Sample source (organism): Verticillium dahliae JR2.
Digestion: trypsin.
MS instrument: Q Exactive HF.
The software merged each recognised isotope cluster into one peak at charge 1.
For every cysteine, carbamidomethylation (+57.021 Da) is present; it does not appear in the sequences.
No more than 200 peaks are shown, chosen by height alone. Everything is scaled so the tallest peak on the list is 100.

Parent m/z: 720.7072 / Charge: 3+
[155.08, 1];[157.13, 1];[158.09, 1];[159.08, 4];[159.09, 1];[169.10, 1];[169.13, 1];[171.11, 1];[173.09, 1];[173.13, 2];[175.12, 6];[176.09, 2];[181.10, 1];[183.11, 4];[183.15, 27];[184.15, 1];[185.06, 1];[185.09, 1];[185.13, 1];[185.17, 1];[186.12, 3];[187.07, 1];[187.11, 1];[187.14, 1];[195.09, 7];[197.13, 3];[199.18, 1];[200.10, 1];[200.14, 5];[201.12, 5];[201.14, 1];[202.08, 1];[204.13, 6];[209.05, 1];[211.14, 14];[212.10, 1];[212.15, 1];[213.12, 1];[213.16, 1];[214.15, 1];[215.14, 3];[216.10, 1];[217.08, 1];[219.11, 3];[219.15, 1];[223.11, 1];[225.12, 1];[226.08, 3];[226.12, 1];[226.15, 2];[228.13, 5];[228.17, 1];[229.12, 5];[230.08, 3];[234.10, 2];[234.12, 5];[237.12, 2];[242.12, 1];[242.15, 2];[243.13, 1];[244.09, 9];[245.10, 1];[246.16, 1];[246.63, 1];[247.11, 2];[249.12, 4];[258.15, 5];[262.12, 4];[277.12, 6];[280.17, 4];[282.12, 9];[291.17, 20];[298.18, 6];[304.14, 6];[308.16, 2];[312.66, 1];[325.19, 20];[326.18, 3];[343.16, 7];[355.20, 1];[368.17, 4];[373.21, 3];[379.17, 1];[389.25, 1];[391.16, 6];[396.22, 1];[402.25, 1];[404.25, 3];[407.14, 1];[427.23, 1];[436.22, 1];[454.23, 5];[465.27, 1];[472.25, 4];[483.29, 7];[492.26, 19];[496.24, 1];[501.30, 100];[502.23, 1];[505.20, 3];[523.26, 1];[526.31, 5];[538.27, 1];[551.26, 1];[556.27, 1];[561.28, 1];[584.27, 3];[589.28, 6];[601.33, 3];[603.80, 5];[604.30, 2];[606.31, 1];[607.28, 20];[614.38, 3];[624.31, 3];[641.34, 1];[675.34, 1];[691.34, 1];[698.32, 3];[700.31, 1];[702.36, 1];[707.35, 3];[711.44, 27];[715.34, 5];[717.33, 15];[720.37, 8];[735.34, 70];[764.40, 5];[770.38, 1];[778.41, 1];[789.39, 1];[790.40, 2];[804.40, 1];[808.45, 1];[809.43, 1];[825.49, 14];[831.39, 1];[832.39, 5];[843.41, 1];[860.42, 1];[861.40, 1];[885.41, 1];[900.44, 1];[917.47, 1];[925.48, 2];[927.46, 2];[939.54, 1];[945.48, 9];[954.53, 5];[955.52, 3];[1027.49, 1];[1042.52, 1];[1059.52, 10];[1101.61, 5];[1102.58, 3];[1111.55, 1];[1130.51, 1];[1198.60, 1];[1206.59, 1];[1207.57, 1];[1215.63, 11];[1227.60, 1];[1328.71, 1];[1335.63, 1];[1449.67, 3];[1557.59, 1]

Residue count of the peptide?
Residue count: 20.

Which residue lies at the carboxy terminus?
Lysine, written K.

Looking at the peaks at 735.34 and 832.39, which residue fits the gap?
The gap comes to 97.05. The residue that fits is proline (P), residue mass 97.05.

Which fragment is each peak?
204.13 = y2 +GK; 291.17 = y3 +S; 404.25 = y4 +L; 501.30 = y5 +P; 614.38 = y6 +I; 711.44 = y7 +P; 825.49 = y8 +N; 954.53 = y9 +E; 1215.63 = y11 +NF; 1328.71 = y12 +L; 195.09 = b2 +HG; 282.12 = b3 +S; 379.17 = b4 +P; 492.26 = b5 +L; 246.63 = b5²⁺; 607.28 = b6 +D; 304.14 = b6²⁺; 735.34 = b7 +Q; 368.17 = b7²⁺; 832.39 = b8 +P; 945.48 = b9 +L; 1059.52 = b10 +N; 1206.59 = b11 +F; 603.80 = b11²⁺; 1335.63 = b12 +E; 1449.67 = b13 +N; 186.12 = y2-H2O; 187.11 = y2-NH3; 483.29 = y5-H2O; 242.15 = y5-H2O²⁺; 808.45 = y8-NH3; 1198.60 = y11-NH3; 589.28 = b6-H2O; 717.33 = b7-H2O; 927.46 = b9-H2O; 707.35 = a7; 804.40 = a8; 173.13 = internal-LS-CO; 183.11 = internal-LS-H2O; 183.15 = internal-PL-CO; 185.09 = internal-SP; 200.14 = internal-LN-CO; 201.12 = internal-LS; 211.14 = internal-PL; 212.10 = internal-NP; 216.10 = internal-DQ-CO; 226.12 = internal-QP; 228.13 = internal-LN; 229.12 = internal-LD; 234.12 = internal-NF-CO; 244.09 = internal-DQ; 249.12 = internal-FE-CO; 258.15 = internal-LSG; 262.12 = internal-NF; 277.12 = internal-FE; 280.17 = internal-SPL-H2O; 298.18 = internal-SPL; 325.19 = internal-PLN; 355.20 = internal-GSPL; 391.16 = internal-NFE; 454.23 = internal-PLDQ; 472.25 = internal-PLNF; 505.20 = internal-NFEN; 715.34 = internal-PLNFEN; 184.15 = internal-PL-CO 13C; 201.14 = internal-LN-CO 13C; 212.15 = internal-PL 13C; 245.10 = internal-DQ 13C; 604.30 = b11²⁺ 13C

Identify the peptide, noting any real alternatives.
HGSPLDQPLNFENPIPLSGK
Confidence: 99%